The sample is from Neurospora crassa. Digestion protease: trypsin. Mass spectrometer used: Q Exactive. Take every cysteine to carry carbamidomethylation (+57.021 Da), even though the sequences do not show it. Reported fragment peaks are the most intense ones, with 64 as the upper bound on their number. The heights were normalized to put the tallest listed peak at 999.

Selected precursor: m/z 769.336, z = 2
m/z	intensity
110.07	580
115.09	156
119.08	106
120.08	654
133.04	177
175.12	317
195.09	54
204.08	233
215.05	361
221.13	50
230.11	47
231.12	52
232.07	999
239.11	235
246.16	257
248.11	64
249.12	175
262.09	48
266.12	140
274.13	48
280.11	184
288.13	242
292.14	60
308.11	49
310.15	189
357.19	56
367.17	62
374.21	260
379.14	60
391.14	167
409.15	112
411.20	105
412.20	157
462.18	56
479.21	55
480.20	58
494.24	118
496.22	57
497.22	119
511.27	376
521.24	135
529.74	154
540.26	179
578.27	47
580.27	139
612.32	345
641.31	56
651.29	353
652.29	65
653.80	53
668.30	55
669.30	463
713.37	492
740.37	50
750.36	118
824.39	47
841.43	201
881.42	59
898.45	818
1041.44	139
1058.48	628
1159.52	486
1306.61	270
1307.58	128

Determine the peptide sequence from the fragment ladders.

Charge 2+ and m/z 769.336 put the neutral mass of the precursor at 1536.657 Da.

For the y series, read from the C-terminus and start from water plus a proton (19.018):
y1 175.12: +156.10 = R
y2 246.16: +71.04 = A
y3 374.21: +128.05 = Q
y4 511.27: +137.06 = H
y5 612.32: +101.05 = T
y6 713.37: +101.05 = T
y7 841.43: +128.06 = Q
y8 898.45: +57.02 = G
y9 1058.48: +160.03 = C(+57.02)
y10 1159.52: +101.04 = T
MH+ - last y ion: 378.14 = unidentified residues

Take a proton (1.007) as the start and read the b series from the N-terminus:
b2 232.07: +231.06 = tentatively A + C(+57.02), order unknown
b3 379.14: +147.07 = F
b4 480.20: +101.06 = T

Sequence with mass gaps: <gap 231.06>FTCGQTTHQAR.

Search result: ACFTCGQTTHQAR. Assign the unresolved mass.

Gap 231.06 -> AC(cam) (231.068)
Whole peptide: calculated 1536.656 Da, measured 1536.657.

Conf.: 99%
Peak annotations: 175.12: y1, 246.16: y2, 374.21: y3, 511.27: y4, 612.32: y5, 713.37: y6, 357.19: y6^2, 841.43: y7, 898.45: y8, 1058.48: y9, 529.74: y9^2, 1159.52: y10, 580.27: y10^2, 653.80: y11^2, 232.07: b2, 379.14: b3, 480.20: b4, 494.24: y4-NH3, 824.39: y7-NH3, 881.42: y8-NH3, 1041.44: y9-NH3, 462.18: b4-H2O, 204.08: a2, 221.13: int. FT-CO, 230.11: int. QT, 231.12: int. FT-H2O, 239.11: int. TH, 249.12: int. FT, 262.09: int. TC, 266.12: int. HQ, 280.11: int. CF-CO, 308.11: int. CF, 367.17: int. THQ, 391.14: int. CFT-H2O, 409.15: int. CFT, 110.07: immonium H, 120.08: immonium F, 133.04: immonium C(cam)